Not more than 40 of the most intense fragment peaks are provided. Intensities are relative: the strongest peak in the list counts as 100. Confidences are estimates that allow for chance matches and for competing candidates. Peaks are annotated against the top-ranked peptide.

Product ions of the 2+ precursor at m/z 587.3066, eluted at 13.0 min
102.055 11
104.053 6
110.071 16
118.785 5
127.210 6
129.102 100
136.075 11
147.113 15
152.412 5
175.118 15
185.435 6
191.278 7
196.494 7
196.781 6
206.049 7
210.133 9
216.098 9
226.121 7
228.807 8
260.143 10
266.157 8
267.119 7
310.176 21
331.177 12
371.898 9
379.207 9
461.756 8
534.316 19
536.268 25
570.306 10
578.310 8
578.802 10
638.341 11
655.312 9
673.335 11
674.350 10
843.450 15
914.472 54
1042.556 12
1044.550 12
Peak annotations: 147.113 -> y1, 310.176 -> y2, 536.268 -> y4, 673.335 -> y5, 843.450 -> y7, 914.472 -> y8, 1042.556 -> y9, 260.143 -> b2, 331.177 -> b3, 638.341 -> b6, 129.102 -> y1-H2O, 655.312 -> y5-H2O, 578.310 -> precursor-H2O^2, 578.802 -> precursor-NH3^2, 379.207 -> AGIH internal, 102.055 -> imm(E), 104.053 -> imm(M), 110.071 -> imm(H), 136.075 -> imm(Y)
Plausible peptides: {"MKAGIHPEYK": 0.99}
Mods: none
Theoretical neutral mass: 1172.6012 Da
Share of listed intensity explained: 67%
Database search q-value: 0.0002
Measured neutral mass: 1172.599 Da

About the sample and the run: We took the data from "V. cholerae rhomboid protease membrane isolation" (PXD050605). The specimen is from Vibrio cholerae O1 biovar El Tor str. N16961. Sample details: strain: N16961; material: membrane fraction; fraction: gel band 10. Digestion protease: trypsin. MS instrument: Orbitrap Fusion Lumos.